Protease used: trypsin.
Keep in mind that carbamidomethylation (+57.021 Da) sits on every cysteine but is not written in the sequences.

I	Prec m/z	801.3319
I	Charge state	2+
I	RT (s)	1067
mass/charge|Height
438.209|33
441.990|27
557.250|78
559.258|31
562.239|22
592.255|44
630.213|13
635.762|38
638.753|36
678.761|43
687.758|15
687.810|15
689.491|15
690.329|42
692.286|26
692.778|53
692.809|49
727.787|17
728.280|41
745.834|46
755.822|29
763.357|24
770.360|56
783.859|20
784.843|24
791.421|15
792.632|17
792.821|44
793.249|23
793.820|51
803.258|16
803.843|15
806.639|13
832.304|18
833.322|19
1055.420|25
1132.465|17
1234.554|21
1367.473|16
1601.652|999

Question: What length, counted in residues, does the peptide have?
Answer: 13 residues long.

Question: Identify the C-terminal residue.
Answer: Lysine, K.

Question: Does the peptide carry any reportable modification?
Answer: Yes, it has phosphorylation on Y11.

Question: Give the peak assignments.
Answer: 832.304 = y6, 1132.465 = y9, 692.286 = y11 2+, 727.787 = y12 2+, 557.250 = b5, 770.360 = b7, 728.280 = b12 2+, 562.239 = b10-H2O 2+, 1367.473 = b11-NH3, 792.821 = precursor-NH3 2+, 1601.652 = precursor

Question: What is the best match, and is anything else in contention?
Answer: FANHSVNPNCY(ph)AK
Estimated probability: 99%
Next best: none

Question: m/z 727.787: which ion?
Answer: That peak, m/z 727.787, is y12 2+: the last 12 residues (ANHSVNPNCYAK), charge 2+.

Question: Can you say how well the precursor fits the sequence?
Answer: m/z calculated: 801.3320. Resulting error: -0.1 ppm.

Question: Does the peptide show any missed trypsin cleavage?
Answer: None.

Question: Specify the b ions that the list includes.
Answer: b5, b7 and b12.